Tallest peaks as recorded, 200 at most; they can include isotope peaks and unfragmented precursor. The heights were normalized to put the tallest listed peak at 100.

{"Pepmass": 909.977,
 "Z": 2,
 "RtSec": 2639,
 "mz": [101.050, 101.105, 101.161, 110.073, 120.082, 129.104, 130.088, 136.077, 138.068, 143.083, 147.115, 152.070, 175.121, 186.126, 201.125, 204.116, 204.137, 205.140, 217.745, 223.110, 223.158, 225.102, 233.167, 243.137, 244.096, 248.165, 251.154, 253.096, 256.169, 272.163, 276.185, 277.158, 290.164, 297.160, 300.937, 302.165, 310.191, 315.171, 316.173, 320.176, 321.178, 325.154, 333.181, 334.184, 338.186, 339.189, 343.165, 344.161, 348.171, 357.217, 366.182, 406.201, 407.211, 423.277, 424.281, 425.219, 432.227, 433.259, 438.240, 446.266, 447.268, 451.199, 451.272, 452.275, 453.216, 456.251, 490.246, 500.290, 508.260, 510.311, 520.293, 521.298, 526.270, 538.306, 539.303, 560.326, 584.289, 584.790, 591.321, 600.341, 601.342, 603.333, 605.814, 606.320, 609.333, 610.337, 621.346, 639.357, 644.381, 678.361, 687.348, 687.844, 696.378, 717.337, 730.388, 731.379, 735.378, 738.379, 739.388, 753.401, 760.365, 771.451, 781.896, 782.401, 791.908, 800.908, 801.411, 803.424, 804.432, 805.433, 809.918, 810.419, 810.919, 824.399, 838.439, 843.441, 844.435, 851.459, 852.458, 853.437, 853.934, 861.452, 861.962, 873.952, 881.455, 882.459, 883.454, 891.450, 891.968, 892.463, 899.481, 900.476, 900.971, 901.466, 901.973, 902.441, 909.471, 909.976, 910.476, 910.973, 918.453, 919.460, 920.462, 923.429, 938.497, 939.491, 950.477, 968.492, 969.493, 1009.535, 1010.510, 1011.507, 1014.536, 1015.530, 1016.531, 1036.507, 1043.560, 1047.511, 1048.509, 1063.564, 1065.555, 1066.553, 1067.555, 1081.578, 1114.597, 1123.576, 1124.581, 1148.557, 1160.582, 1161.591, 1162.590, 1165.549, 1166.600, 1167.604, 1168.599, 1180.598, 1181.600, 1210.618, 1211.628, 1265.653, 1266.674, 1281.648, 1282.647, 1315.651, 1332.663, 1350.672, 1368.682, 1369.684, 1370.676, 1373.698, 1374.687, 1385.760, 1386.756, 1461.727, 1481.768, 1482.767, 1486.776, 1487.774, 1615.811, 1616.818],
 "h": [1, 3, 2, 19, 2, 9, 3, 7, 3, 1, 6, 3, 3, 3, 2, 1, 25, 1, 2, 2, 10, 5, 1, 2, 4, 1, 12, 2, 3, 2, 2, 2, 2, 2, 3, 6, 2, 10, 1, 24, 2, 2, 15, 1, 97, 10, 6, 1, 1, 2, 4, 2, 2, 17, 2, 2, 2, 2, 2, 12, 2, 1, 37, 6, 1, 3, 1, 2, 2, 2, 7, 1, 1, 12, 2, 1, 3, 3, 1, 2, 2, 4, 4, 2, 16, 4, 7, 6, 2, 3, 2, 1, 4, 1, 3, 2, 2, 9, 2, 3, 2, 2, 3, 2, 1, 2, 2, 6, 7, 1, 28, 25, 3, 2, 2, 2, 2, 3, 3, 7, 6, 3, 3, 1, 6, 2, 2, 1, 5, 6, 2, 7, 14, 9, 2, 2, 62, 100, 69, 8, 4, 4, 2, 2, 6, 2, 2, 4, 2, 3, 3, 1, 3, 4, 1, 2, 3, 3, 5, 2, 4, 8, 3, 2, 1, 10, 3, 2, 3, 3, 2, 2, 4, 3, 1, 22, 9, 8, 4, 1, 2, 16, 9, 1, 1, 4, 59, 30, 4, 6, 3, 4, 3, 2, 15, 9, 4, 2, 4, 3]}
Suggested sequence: LSHISTGGGASLEYLEGK
P(correct): 0.99
Mods: none | Theoretical neutral mass: 1817.9159 Da | Matched intensity: 76% | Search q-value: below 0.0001 | Observed mass: 1817.939 Da | Stretches of unproven order: none
Peak labels:
- y1, 147.12
- y2, 204.14
- y3, 333.18
- y4, 446.27
- y5, 609.33
- y6, 738.38
- y7, 851.46
- y8, 938.50
- y9, 1009.54
- y10, 1066.55
- y11, 1123.58
- y12, 1180.60
- y13, 1281.65
- y14, 1368.68
- y15, 1481.77
- y16 2+, 809.92
- y17 2+, 853.44
- b2, 201.13
- b3, 338.19
- b4, 451.27
- b5, 538.31
- b6, 639.36
- b7, 696.38
- b8, 753.40
- b10, 881.46
- b11, 968.49
- b12, 1081.58
- b13, 1210.62
- b13 2+, 605.81
- b14, 1373.70
- b14 2+, 687.35
- b15, 1486.78
- b16, 1615.81
- y1-H2O, 129.10
- y1-NH3, 130.09
- y2-H2O, 186.13
- y3-H2O, 315.17
- y5-H2O, 591.32
- y14-H2O, 1350.67
- y16-H2O 2+, 800.91
- y16-NH3 2+, 801.41
- b3-H2O, 320.18
- b4-H2O, 433.26
- b5-H2O, 520.29
- b6-H2O, 621.35
- b7-H2O, 678.36
- b10-H2O 2+, 432.23
- b11-H2O, 950.48
- b12-H2O, 1063.56
- a3, 310.19
- a4, 423.28
- a5, 510.31
- precursor-H2O 2+, 900.97
- precursor 2+, 909.98
- internal HI-CO, 223.16
- internal SH, 225.10
- internal LE, 243.14
- internal HI, 251.15
- internal ASL, 272.16
- internal YL, 277.16
- internal LEY, 406.20
- internal SHIS, 425.22
- Imm-H, 110.07
- Imm-Y, 136.08
- y2 M+1, 205.14
- y3-H2O M+1, 316.17
- b3-H2O M+1, 321.18
- y3 M+1, 334.18
- b3 M+1, 339.19
- a4 M+1, 424.28
- y4 M+1, 447.27
- b4 M+1, 452.28
- b5-H2O M+1, 521.30
- b13 2+ M+1, 606.32
- y5 M+1, 610.34
- b14 2+ M+1, 687.84
- y6 M+1, 739.39
- y16 2+ M+1, 810.42
- y16 2+ M+2, 810.92
- y7 M+1, 852.46
- y17 2+ M+1, 853.93
- b10 M+1, 882.46
- b10 M+2, 883.45
- precursor-H2O 2+ M+1, 901.47
- precursor-H2O 2+ M+2, 901.97
- precursor 2+ M+1, 910.48
- precursor 2+ M+2, 910.97
- b11 M+1, 969.49
- y10 M+1, 1067.56
- y11 M+1, 1124.58
- y12 M+1, 1181.60
- b13 M+1, 1211.63
- y13 M+1, 1282.65
- y14 M+1, 1369.68
- y14 M+2, 1370.68
- y15 M+1, 1482.77
- b15 M+1, 1487.77
- b16 M+1, 1616.82
Probable co-eluting peptide: AALTGDKLENGWGSQIR, charge 2, m/z 908.48; its peaks: b2 143.08, y1 175.12, b3 256.17, b4 357.22, y5 560.33, y7 803.42

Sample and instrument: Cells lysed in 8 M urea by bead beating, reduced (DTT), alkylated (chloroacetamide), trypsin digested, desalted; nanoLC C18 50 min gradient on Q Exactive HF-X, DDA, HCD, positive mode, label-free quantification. Experimental condition: material: bacterial cells; medium: meat simulation medium; time: exponential growth phase. Enzyme used for proteolysis: trypsin. Tandem mass spectra were obtained on Q Exactive HF-X by means of HCD fragmentation.